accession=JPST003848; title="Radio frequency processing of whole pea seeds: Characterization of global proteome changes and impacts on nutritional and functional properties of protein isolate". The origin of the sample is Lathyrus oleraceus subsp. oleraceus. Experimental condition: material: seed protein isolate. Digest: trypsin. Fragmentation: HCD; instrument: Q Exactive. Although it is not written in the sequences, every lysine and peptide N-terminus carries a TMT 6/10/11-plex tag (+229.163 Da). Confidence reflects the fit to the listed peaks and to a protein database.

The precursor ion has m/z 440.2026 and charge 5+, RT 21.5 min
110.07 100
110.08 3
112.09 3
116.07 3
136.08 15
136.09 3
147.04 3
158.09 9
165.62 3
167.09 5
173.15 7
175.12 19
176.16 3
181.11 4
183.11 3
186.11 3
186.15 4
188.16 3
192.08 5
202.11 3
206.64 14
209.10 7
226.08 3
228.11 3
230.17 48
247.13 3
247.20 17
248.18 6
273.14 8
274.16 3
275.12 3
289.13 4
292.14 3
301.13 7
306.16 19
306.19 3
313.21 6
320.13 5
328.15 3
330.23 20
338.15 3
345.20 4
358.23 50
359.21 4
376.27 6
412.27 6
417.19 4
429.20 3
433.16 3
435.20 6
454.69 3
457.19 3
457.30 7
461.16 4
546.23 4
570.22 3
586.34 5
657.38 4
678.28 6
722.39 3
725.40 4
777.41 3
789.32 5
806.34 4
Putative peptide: QVEAHHYCGHQNEEMR (confidence 99%)
Mods: only the fixed ones; Calculated mass: 2195.9792 Da; Share of listed intensity explained: 72%; Bonds covered: 9 of 15; Observed mass: 2195.977 Da; Residues whose order the peaks leave open: H5-H10, N12-E13
Fragment ions: 110.07 imm H, 112.09 imm R-NH3, 136.08 imm Y, 158.09 y1-NH3, 175.12 y1, 181.11 int. AH-CO, 209.10 int. AH, 230.17 intact tag, 247.13 int. HH-CO, 273.14 int. HY-CO, 275.12 int. HH, 289.13 y2-NH3, 301.13 int. HY, 306.16 y2, 320.13 int. EAH-H2O, 330.23 a1, 338.15 int. EAH, 358.23 b1, 417.19 y3-H2O, 435.20 y3, 457.30 b2, 461.16 int. HYCG, 546.23 y4-H2O, 586.34 b3, 657.38 b4, 678.28 y5, 777.41 b5-NH3, 789.32 y6-NH3, 806.34 y6